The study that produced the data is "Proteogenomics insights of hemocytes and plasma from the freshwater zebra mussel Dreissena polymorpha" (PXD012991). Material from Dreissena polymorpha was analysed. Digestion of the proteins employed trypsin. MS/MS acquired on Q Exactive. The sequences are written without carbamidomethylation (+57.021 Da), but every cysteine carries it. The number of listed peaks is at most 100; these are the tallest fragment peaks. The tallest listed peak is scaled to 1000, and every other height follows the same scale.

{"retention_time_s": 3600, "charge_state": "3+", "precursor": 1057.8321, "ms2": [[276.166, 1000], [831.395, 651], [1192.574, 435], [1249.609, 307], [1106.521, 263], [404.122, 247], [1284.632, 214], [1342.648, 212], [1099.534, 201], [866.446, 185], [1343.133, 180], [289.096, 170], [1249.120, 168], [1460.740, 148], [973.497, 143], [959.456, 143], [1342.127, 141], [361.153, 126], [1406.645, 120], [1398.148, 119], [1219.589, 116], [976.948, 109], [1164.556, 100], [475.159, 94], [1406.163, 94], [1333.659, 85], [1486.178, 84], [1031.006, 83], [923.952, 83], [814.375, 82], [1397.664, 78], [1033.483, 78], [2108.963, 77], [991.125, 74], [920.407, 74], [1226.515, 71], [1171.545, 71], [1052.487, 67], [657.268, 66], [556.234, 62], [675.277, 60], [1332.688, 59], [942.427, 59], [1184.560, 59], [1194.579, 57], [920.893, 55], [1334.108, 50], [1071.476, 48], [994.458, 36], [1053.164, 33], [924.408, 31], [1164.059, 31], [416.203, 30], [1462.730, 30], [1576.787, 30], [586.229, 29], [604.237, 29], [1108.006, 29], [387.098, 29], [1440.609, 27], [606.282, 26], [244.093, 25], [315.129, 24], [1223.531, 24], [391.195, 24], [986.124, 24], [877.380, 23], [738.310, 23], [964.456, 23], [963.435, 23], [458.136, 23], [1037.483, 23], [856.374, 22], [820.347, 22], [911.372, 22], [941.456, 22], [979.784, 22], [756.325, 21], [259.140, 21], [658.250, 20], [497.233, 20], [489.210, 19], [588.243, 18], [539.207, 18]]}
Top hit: SLCQDALGEHDVDRDQLLFQPQNTDTR (confidence 0.99)
Cleavages seen: 21 of 26
Precursor neutral mass: 3170.474 Da
Peak identities: internal QD at 244.093; y2-NH3 at 259.140; y2 at 276.166; internal CQ at 289.096; internal QDA at 315.129; b3 at 361.153; y3 at 391.195; internal CQD at 404.122; y7(2+) at 416.203; internal CQDA at 475.159; b4 at 489.210; b10(2+) at 556.234; b5-H2O at 586.229; b5 at 604.237; y5 at 606.282; b6-H2O at 657.268; b6-NH3 at 658.250; b6 at 675.277; y7-NH3 at 814.375; y7 at 831.395; b15(2+) at 856.374; y14(2+) at 866.446; b16(2+) at 920.407; y15(2+) at 923.952; y8-H2O at 941.456; y8-NH3 at 942.427; y8 at 959.456; y16(2+) at 973.497; b17(2+) at 976.948; y25(3+) at 991.125; y17(2+) at 1031.006; b18(2+) at 1033.483; y18(2+) at 1099.534; y9 at 1106.521; y19(2+) at 1164.059; y20(2+) at 1192.574; y10 at 1219.589; b11 at 1226.515; y21(2+) at 1249.120; y22(2+) at 1284.632; y11 at 1332.688; y23(2+) at 1342.127; y24-NH3(2+) at 1397.664; y24(2+) at 1406.163; b13 at 1440.609; y12 at 1460.740; y25(2+) at 1486.178